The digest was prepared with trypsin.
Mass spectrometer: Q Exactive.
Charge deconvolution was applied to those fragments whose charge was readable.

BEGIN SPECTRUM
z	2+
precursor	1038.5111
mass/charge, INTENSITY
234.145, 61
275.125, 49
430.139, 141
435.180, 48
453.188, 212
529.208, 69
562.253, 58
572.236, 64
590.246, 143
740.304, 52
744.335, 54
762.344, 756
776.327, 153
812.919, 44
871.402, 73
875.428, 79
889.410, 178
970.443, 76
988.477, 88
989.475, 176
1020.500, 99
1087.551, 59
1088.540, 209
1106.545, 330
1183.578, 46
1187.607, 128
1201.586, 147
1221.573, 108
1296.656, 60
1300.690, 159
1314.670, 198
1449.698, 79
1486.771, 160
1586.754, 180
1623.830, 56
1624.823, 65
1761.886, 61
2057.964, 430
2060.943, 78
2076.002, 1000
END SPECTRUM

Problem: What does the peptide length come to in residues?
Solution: The peptide is 17 residues long.

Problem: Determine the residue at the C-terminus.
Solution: That is lysine (K).

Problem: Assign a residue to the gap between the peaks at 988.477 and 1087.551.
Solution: That is a gap of 99.074, so it matches valine (V) (residue mass 99.068).

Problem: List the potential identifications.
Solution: EWHHWLVVNIPGC(+57.02)DVSK [0.99]

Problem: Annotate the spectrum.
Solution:
234.145,y2 +SK
762.344,y7
875.428,y8 +I
989.475,y9 +N
1088.540,y10 +V
1187.607,y11 +V
1300.690,y12 +L
1486.771,y13 +W
1623.830,y14 +H
453.188,b3 +EWH
590.246,b4 +H
776.327,b5 +W
889.410,b6 +L
988.477,b7 +V
1087.551,b8 +V
1201.586,b9 +N
1314.670,b10 +I
744.335,y7-H2O
435.180,b3-H2O
572.236,b4-H2O
871.402,b6-H2O
1183.578,b9-H2O
1296.656,b10-H2O
562.253,a4
2076.002,precursor
275.125,internal HH
430.139,internal PGC(+57.02)D
529.208,internal PGC(+57.02)DV
1624.823,y14 13C

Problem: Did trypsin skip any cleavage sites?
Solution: Zero.

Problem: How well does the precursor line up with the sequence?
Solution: Error +1.4 ppm vs. calculated m/z 1038.5096.

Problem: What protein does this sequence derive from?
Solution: Phosphatidylethanolamine-binding protein 1 (NEMVEDRAFT_v1g127212, A7SQ87), residues 37 to 53.